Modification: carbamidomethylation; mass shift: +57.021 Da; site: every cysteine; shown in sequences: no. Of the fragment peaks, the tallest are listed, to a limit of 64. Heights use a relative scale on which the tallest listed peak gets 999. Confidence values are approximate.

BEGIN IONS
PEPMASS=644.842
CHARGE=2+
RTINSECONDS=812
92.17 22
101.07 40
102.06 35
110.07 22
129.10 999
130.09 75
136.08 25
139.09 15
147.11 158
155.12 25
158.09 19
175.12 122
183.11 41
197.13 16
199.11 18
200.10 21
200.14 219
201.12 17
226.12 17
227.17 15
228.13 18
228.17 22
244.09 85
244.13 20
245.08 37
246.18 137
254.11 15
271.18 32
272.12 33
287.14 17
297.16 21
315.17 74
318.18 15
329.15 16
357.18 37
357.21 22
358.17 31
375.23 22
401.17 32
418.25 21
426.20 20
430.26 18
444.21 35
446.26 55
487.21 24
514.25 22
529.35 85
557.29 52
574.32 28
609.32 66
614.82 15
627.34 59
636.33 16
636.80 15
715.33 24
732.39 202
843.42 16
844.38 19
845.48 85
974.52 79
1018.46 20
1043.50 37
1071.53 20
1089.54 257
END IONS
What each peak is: 147.11 y1 +K, 246.18 y2 +V, 375.23 y3 +E, 446.26 y4 +A, 574.32 y5 +Q, 732.39 y7 +SA, 845.48 y8 +L, 974.52 y9 +E, 1089.54 y10 +D, 609.32 y11²⁺ +K, 200.14 b2 +AK, 315.17 b3 +D, 444.21 b4 +E, 557.29 b5 +L, 843.42 b8 +SAQ, 1043.50 b10 +AE, 129.10 y1-H2O, 130.09 y1-NH3, 228.17 y2-H2O, 357.21 y3-H2O, 627.34 y6-H2O, 1071.53 y10-H2O, 183.11 b2-NH3, 297.16 b3-H2O, 426.20 b4-H2O, 636.33 prec-NH3²⁺, 200.10 int. AQ, 201.12 int. LS, 244.13 int. KD, 245.08 int. DE, 287.14 int. SAQ, 329.15 int. QAE, 101.07 immonium Q, 102.06 immonium E
Call: AKDELSAQAEVK, probability 99%
Modifications: none
Share of listed intensity explained: 78%
Bond coverage: 10 of 11
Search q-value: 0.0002
From protein: Spectrin beta chain (Sptbn2, Q68FG2)
Neutral mass: 1287.669 Da

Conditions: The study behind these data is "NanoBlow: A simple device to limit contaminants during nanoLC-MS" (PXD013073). The material is from Mus musculus. Sample conditions: material: brain tryptic digest; dose: 500 ng peptide injected. Digestion of the proteins employed trypsin. Spectra from Q Exactive, fragmentation method HCD.